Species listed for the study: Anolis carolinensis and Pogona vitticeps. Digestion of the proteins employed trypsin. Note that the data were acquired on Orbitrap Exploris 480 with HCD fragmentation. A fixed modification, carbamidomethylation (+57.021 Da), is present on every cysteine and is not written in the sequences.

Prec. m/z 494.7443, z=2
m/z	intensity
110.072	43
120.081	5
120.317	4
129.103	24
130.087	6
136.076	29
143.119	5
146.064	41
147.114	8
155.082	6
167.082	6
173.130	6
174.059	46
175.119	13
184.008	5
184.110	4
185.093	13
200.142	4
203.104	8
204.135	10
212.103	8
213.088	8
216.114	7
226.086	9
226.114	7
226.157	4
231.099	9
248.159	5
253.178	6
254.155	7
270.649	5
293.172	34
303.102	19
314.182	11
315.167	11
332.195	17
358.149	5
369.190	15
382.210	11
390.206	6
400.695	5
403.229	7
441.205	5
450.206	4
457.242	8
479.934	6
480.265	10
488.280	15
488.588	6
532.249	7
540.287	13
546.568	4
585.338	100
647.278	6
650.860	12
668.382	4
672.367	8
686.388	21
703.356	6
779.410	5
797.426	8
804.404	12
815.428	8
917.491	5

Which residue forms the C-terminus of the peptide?
Lysine, i.e. K.

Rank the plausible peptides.
[+42.0106]-METPGVQGK - firm, 99%

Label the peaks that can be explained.
m/z 585.338: y6+
m/z 174.059: b1+
m/z 146.064: a1+
m/z 293.172: y6++
m/z 129.103: y1-H2O+
m/z 686.388: y7+
m/z 303.102: b2+
m/z 332.195: y3+
m/z 488.280: y5+
m/z 314.182: y3-H2O+
m/z 315.167: y3-NH3+
m/z 382.210: internal-PGVQ
m/z 204.135: y2+
m/z 231.099: internal-ET
m/z 203.104: internal-ET-CO
m/z 815.428: y8+
m/z 147.114: y1+
m/z 213.088: internal-ET-H2O
m/z 155.082: internal-PG
m/z 130.087: y1-NH3+
Another precursor seems to contribute: RPDYDGGSPNLTYHVER (4+), giving y1+ 175.119, b3+ 369.190, y3+ 403.229, y4+ 540.287, b5+ 647.278, y5+ 703.356, y6+ 804.404, y7+ 917.491